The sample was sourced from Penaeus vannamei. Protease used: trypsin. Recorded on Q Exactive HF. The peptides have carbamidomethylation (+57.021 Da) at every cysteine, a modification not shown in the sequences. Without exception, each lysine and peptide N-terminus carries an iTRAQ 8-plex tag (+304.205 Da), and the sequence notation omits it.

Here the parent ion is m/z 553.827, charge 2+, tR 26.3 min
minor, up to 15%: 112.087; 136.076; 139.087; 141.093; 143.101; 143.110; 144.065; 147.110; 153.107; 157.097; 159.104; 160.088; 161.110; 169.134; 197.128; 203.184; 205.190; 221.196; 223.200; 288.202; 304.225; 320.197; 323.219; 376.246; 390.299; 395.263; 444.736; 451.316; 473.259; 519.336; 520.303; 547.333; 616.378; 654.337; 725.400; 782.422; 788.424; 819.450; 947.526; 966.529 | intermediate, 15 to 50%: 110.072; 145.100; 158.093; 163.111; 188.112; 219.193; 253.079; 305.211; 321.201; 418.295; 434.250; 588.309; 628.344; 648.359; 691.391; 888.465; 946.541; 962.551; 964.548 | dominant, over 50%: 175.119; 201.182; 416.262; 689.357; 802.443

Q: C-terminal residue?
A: That is arginine (R).

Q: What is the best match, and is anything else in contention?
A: ITGDQLR (prob. 95%)

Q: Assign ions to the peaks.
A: y1 (175.119); y2 (288.202); y3 (416.262); y5 (588.309); y6 (689.357); b1 (418.295); b4 (691.391); b5 (819.450); y1-NH3 (158.093); a1 (390.299); Imm-R-NH3 (112.087); cleaved tag (305.211)

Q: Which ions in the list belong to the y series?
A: y1, y2, y3, y5 and y6.

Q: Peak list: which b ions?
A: b1, b4 and b5.

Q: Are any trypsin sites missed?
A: The peptide contains none.

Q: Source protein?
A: phosphopyruvate hydratase (eno, G3GDU2), residues 96 to 102.